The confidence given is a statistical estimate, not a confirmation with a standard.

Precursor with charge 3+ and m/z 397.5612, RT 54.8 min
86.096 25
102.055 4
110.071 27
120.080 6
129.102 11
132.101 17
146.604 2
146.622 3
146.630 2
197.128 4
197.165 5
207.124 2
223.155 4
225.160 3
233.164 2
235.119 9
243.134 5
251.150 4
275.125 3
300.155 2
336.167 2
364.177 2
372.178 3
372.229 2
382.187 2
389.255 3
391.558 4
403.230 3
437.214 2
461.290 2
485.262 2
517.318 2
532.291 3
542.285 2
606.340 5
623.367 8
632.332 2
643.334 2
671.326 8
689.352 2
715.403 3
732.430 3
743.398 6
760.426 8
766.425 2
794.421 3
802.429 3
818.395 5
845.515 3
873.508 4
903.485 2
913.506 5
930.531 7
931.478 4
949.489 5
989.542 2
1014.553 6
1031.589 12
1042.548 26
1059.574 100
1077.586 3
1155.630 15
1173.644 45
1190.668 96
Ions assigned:
132.101: y1
949.489: y8
389.255: b3
623.367: b5
760.426: b6
873.508: b7
930.531: b8
1059.574: b9
243.134: y2-18
300.155: y3-18
931.478: y8-18
225.160: b2-17
372.229: b3-17
606.340: b5-17
743.398: b6-17
913.506: b8-17
1042.548: b9-17
732.430: a6
845.515: a7
391.558: prec-18^3
1190.668: prec
207.124: internal PH-28
223.155: internal HI-28
235.119: internal PH
251.150: internal HI
275.125: internal HH
372.178: internal PHH
382.187: internal FPH
437.214: internal HIGE
485.262: internal PHHI
542.285: internal PHHIG
671.326: internal PHHIGE
86.096: L/I immonium
102.055: E immonium
110.071: H immonium
120.080: F immonium
Putative peptide: KLFPHHIGEL [very high]
Formula: C57H87N15O13; Error: +0.8 ppm; Matched intensity: 74%; Bonds covered: 7 of 9; Protein: Trafficking protein particle complex subunit 8 (TRAPPC8, Q9Y2L5); Species: Homo sapiens

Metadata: The sample analysed here came from Homo sapiens. Sample details: run type: fraction series; strain: SK-N-MC expressing HLA-A*02:01; material: cells; health: Ewing sarcoma; treatment: untreated; extract: HLA class I peptides (bb7.2 immunoprecipitation); fraction: 2. There was no protease digestion in this experiment. MS used: Orbitrap Fusion.